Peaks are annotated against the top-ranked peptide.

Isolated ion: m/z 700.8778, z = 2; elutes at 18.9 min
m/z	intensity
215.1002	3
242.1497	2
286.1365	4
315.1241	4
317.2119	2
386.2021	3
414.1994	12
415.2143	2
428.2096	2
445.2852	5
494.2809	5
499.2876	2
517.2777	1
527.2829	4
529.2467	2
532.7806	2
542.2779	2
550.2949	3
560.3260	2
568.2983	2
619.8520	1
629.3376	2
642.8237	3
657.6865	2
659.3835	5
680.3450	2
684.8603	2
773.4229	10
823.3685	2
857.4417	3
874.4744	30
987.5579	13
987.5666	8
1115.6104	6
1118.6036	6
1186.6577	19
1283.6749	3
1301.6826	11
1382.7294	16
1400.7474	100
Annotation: 445.2852 = y4, 560.3260 = y5, 659.3835 = y6, 773.4229 = y7, 874.4744 = y8, 987.5579 = y9, 494.2809 = y9^2, 1115.6104 = y10, 1186.6577 = y11, 1301.6826 = y12, 215.1002 = b2, 286.1365 = b3, 414.1994 = b4, 527.2829 = b5, 857.4417 = y8-NH3, 1283.6749 = y12-H2O, 642.8237 = y12-NH3^2, 386.2021 = a4, 499.2876 = a5, 1400.7474 = prec, 242.1497 = internal-QI
Possible identities:
1. VDAQITNVDKAAR | near certain
Modifications: none
Calculated monoisotopic mass: 1399.7419 Da
Precursor mass error: -0.6 ppm
Bonds covered: 9 of 12
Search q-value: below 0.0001
From protein: 30S ribosomal protein S1 (CCNA_03702, A0A0H3CCW5)
Residues: 512-524
Stretches of unproven order: K10-R13

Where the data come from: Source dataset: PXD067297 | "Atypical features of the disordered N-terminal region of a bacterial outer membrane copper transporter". Species sampled: Caulobacter vibrioides NA1000. The sample: strain: NA1000; medium: PYE. The digestion used trypsin. Instrument | timsTOF Pro.